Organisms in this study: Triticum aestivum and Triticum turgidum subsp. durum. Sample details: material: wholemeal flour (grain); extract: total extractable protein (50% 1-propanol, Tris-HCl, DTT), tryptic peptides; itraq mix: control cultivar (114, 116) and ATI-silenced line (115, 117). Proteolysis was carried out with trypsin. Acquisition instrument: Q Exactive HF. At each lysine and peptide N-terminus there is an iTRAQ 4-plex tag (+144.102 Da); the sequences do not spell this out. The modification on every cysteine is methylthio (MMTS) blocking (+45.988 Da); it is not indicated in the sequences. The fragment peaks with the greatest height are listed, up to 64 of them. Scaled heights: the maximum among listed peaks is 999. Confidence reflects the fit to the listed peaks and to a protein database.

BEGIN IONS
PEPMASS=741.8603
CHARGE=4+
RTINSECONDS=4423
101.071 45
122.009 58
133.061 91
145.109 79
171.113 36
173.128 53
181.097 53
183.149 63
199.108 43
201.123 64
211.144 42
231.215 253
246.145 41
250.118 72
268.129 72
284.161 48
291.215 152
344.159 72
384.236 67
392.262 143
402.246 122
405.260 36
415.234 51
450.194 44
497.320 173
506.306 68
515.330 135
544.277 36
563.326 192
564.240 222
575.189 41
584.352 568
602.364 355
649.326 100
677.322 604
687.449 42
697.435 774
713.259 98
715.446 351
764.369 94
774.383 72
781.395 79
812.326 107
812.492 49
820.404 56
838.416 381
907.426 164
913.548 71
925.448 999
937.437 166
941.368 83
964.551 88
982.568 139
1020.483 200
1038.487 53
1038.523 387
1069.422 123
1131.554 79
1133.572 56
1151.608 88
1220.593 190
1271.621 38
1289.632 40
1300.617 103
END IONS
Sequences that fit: {"VASISLPTSCASAGTQCLISGW[Dioxidation]GNTK": "90%"}
Modified residues: dioxidation on W22 | Elemental formula: C118[13C]6H206N32[15N]2O41S4 | Theoretical neutral mass: 2963.4105 Da | Intensity explained: 65% | Bond coverage: 16 of 25 | Protein: Serine protease 1 (PRSS1, P00760) | Location: 123-148 | Precursor neutral mass: 2963.412 Da | Order not shown by the fragments: V1-S3, S9-Q16
Assignments: 291.215 = y1 | 392.262 = y2 | 506.306 = y3 | 563.326 = y4 | 781.395 = y5 | 838.416 = y6 | 925.448 = y7 | 1038.523 = y8 | 1151.608 = y9 | 1300.617 = y10 | 402.246 = b3 | 515.330 = b4 | 602.364 = b5 | 715.446 = b6 | 812.492 = b7 | 913.548 = b8 | 764.369 = y5-NH3 | 820.404 = y6-H2O | 384.236 = b3-H2O | 497.320 = b4-H2O | 584.352 = b5-H2O | 697.435 = b6-H2O | 982.568 = b9-H2O | 1289.632 = b12-H2O | 687.449 = a6 | 171.113 = PT-CO internal | 173.128 = SI-CO internal | 181.097 = PT-H2O internal | 183.149 = LP-CO internal | 199.108 = PT internal | 201.123 = SI internal | 211.144 = LP internal | 101.071 = Q immonium | 145.109 = intact tag